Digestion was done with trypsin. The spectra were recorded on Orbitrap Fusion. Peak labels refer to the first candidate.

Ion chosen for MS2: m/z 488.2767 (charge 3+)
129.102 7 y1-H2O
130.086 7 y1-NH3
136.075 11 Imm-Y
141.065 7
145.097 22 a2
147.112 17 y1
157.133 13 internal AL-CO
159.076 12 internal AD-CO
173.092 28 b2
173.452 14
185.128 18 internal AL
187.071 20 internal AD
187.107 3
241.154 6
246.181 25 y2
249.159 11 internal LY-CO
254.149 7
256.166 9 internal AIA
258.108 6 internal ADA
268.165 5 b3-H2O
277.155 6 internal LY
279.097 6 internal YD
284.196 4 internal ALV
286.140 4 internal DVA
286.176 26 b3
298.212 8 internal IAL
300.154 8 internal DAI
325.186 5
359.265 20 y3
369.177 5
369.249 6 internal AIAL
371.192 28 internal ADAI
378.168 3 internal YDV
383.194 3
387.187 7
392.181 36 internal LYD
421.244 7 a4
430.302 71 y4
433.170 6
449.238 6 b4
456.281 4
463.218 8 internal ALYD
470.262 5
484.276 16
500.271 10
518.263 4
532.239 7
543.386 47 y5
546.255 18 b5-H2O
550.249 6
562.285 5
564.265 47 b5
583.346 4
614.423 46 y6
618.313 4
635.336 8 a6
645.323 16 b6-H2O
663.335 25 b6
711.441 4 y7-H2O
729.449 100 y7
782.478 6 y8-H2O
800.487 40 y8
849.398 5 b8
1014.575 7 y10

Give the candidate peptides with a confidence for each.
TALYDVADAIALVK
Match confidence: very high